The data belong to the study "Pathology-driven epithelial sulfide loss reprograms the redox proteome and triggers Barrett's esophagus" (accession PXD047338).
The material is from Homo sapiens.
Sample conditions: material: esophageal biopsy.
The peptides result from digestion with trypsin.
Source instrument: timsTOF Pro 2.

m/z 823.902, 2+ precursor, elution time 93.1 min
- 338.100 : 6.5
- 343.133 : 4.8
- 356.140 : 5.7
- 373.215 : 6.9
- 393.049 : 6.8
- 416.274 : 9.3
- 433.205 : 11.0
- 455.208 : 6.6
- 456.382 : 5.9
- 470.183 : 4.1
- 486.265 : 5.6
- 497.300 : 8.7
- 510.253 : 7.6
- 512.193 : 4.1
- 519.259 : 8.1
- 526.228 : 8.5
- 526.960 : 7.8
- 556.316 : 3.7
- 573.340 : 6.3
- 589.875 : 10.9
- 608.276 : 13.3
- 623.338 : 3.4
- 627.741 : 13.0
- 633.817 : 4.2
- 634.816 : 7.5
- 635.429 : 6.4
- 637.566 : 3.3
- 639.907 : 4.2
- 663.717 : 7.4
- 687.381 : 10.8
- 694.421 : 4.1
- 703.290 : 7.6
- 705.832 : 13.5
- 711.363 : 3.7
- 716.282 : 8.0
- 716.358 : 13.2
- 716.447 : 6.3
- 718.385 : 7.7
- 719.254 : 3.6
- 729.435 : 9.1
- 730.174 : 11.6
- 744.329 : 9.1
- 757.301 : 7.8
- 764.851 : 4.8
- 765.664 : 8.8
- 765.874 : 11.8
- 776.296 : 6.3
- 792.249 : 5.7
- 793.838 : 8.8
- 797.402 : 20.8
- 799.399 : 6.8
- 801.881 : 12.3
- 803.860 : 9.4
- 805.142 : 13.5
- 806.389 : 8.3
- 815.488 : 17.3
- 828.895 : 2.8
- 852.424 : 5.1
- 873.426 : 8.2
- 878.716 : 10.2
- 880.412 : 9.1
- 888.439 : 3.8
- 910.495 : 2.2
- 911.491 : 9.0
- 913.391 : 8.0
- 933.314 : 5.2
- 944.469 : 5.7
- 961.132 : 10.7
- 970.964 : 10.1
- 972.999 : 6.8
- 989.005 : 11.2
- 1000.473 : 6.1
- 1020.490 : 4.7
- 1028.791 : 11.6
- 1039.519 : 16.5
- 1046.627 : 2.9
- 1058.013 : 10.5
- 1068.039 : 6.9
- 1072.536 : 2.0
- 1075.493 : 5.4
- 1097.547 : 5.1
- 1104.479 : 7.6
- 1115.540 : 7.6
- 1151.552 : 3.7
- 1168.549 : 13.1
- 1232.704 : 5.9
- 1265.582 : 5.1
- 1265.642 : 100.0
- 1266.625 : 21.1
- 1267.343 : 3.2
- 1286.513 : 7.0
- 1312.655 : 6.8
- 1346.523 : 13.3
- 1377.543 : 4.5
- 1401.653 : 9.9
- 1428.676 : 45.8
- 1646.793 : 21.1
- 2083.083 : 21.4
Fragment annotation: 338.100 = SSM[Dioxidation] internal | 356.140 = PEE internal | 608.276 = b_5 | 623.338 = y_5 | 705.832 = y_12-H2O^2+ | 797.402 = y_7 | 910.495 = y_8 | 1039.519 = y_9 | 1151.552 = y_10-NH3 | 1168.549 = y_10 | 1265.642 = y_11 | 1428.676 = y_12 | 1646.793 = parent
Potential peptides:
1) AFYPEEISSM[Dioxidation]VLTK [very weak, 35%]
2) none of these [moderate, 65%]